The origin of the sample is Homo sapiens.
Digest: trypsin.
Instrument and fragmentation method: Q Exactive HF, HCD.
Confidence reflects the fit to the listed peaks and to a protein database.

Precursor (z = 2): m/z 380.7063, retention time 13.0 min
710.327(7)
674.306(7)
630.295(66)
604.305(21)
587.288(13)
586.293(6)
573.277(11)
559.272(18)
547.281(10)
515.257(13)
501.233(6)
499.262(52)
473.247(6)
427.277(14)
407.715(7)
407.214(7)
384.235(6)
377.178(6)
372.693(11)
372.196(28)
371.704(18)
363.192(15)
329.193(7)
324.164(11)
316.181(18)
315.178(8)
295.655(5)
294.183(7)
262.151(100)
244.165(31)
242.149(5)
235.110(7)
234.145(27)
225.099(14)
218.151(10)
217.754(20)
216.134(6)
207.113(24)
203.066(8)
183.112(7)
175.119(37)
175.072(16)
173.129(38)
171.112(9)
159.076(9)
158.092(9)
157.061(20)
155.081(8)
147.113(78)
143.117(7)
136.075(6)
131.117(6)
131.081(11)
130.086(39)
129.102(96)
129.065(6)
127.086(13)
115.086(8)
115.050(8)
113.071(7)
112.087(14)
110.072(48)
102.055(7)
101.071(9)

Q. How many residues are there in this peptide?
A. 7 residues long.

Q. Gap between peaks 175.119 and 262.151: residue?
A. Subtraction gives 87.032, which matches the residue mass of serine (S) (87.032).

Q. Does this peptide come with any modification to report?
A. No modification to report.

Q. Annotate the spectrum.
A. R-NH3 immonium at 112.087 | a2 at 143.117 | y1-NH3 at 158.092 | b2 at 171.112 | y1 at 175.119 | y2 at 262.151 | y5++ at 295.655 | y6++ at 324.164 | prec-H2O++ at 371.704 | prec-NH3++ at 372.196 | y3 at 377.178 | b4 at 384.235 | b5 at 499.262 | y5-NH3 at 573.277 | b6 at 586.293 | y6-NH3 at 630.295

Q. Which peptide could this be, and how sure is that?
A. LGGRDSR (good, 95%)

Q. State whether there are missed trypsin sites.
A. 1 missed, following R4.

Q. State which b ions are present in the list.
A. b2, b4, b5 and b6.